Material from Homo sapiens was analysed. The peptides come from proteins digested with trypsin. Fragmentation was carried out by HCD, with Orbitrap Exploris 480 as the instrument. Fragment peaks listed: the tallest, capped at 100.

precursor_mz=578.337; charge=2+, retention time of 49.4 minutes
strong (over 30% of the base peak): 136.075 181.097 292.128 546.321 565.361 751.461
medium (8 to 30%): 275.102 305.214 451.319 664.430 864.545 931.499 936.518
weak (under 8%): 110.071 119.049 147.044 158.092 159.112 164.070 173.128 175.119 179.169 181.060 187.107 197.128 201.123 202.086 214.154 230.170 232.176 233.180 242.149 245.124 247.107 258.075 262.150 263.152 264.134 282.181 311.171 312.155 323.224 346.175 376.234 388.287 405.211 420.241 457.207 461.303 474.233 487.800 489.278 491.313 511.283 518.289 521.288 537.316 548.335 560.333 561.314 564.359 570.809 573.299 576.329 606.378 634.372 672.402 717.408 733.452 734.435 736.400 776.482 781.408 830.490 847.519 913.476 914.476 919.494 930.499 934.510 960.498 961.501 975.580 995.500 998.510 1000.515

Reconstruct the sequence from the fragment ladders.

Taking the precursor at m/z 578.337 with its charge of 2+, we get a neutral mass of 1154.659 Da.

Beginning at water plus a proton (19.018), read the y ions from the C-terminus:
y1 451.319: +432.301 = K(+304.21)
y2 565.361: +114.042 = N
y3 664.430: +99.069 = V
y4 751.461: +87.031 = S
y5 864.545: +113.084 = L/I
Remaining mass between the last y ion and MH+: 291.12 = possibly Q + Y (order not shown)

Reading from the N-terminal end, the b series starts at a proton (1.007):
b2 292.128: +291.121 = possibly Q + Y (order not shown)
b3 405.211: +113.083 = L/I

The steps fix {291.121}LSVNK(tmtpro), where a mass stands for residues that they leave open. Mass does not tell L from I, so L stands for either.

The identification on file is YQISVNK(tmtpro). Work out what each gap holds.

YQ weighs 291.122, for the gap of 291.121.
Peptide mass: 1154.662 Da (calculated).

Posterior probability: 0.98
Annotation:
451.319 → y1
565.361 → y2
664.430 → y3
751.461 → y4
376.234 → y4^2
864.545 → y5
292.128 → b2
405.211 → b3
548.335 → y2-NH3
733.452 → y4-H2O
734.435 → y4-NH3
847.519 → y5-NH3
975.580 → y6-NH3
487.800 → y6-H2O^2
275.102 → b2-NH3
474.233 → b4-H2O
573.299 → b5-H2O
264.134 → a2
159.112 → int(SV-CO)
173.128 → int(IS-CO)
187.107 → int(SV)
201.123 → int(IS)
214.154 → int(QI-CO)
242.149 → int(QI)
136.075 → Imm-Y
305.214 → cleaved tag